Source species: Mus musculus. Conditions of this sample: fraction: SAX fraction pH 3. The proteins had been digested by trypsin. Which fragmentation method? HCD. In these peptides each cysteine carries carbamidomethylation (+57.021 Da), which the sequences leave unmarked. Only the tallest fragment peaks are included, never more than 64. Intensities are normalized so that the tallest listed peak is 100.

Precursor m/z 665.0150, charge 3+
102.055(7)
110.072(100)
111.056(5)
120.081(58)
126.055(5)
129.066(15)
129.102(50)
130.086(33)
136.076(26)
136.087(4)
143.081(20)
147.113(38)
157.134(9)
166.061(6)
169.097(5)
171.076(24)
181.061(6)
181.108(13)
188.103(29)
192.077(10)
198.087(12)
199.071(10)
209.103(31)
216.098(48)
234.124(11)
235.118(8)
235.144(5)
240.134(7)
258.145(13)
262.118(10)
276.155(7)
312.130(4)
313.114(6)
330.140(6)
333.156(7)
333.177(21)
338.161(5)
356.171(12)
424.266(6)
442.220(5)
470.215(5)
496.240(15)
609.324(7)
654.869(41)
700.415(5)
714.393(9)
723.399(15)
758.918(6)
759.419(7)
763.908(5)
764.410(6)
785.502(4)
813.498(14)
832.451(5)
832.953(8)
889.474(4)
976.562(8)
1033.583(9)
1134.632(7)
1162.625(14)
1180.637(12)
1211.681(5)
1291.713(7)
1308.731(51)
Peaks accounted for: 110.072 is H immonium, 120.081 is F immonium, 1308.731 is y11, 129.102 is y1-H2O, 216.098 is b2, 654.869 is y11^2, 147.113 is y1, 130.086 is y1-NH3, 209.103 is AH internal, 188.103 is a2, 136.076 is Y immonium, 333.177 is y3, 496.240 is y4, 723.399 is y12^2, 181.108 is AH-CO internal, 258.145 is y2-H2O, 198.087 is b2-H2O, 356.171 is FAH internal, 234.124 is NF-CO internal, 199.071 is b2-NH3, 262.118 is NF internal, 714.393 is y12-H2O^2, 832.953 is y14^2 M+1, 235.118 is HP internal, 333.156 is NFA internal, 1291.713 is y11-NH3, 759.419 is y13^2 M+1, 609.324 is y5, 102.055 is E immonium, 276.155 is y2, 330.140 is b3, 424.266 is PAVR internal, 313.114 is b3-NH3, 758.918 is y13^2, 169.097 is PA internal, 1211.681 is y10, 470.215 is NFAH internal, 700.415 is PAVRYL internal, 832.451 is y14^2, 312.130 is b3-H2O, 889.474 is y15^2
Peptide candidates:
* NTNFAHPAVRYLLYGEK - 99%
Theoretical neutral mass: 1992.0217 Da | Precursor mass error: +0.7 ppm | Explained intensity: 79% | Bonds covered: 11 of 16 | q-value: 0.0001 | Protein: Small ribosomal subunit protein mS29 (Dap3, Q9ER88) | Residues: 107-123 | Neutral mass: 1992.023 Da | Order taken from the database: N1-T2, A8-L12